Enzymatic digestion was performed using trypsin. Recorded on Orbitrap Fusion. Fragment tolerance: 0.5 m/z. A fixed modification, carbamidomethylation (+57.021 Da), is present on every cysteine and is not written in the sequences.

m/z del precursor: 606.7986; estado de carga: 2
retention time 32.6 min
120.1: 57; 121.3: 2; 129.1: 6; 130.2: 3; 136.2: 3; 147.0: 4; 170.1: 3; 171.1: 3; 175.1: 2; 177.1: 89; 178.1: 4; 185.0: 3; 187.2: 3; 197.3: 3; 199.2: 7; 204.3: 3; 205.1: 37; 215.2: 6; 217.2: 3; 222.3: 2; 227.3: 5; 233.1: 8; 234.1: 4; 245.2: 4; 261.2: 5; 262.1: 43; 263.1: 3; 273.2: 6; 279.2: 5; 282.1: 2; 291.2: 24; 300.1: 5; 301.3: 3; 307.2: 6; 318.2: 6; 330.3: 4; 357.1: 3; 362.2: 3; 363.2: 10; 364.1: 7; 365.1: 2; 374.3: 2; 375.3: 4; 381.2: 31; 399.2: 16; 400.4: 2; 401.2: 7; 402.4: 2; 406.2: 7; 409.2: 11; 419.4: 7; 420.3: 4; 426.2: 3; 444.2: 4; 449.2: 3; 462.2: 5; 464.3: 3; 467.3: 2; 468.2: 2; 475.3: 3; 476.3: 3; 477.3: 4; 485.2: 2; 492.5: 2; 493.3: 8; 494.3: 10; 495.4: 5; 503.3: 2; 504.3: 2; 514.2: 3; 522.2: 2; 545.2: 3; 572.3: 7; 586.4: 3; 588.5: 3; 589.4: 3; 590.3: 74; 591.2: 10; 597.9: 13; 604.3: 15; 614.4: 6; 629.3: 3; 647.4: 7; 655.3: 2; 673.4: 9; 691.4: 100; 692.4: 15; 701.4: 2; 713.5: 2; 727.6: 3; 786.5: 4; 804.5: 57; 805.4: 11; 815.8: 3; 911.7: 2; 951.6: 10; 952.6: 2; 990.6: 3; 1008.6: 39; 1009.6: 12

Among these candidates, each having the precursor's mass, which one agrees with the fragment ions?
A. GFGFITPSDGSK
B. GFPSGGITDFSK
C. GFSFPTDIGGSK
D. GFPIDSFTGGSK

(A)
Looking at matched b and y ions, we get 17 for A, 8 for B, 6 for C and 9 for D.

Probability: 99%
Fragment annotation: 691.4 (y7), 177.1 (a2), 590.3 (y6), 120.1 (imm. F), 804.5 (y8), 262.1 (b3), 1008.6 (y10), 205.1 (b2), 381.2 (a4), 291.2 (y3), 692.4 (y7 M+1), 597.9 (prec-H2O++), 1009.6 (y10 M+1), 409.2 (b4), 805.4 (y8 M+1), 494.3 (a5), 591.2 (y6 M+1), 951.6 (y9), 673.4 (y7-H2O), 493.3 (y5), 406.2 (y4), 572.3 (y6-H2O), 129.1 (y1-H2O), 273.2 (y3-H2O), 786.5 (y8-H2O), 475.3 (y5-H2O), 217.2 (y2-NH3), 187.2 (b2-H2O), 504.3 (b5-H2O), 522.2 (b5), 952.6 (y9 M+1)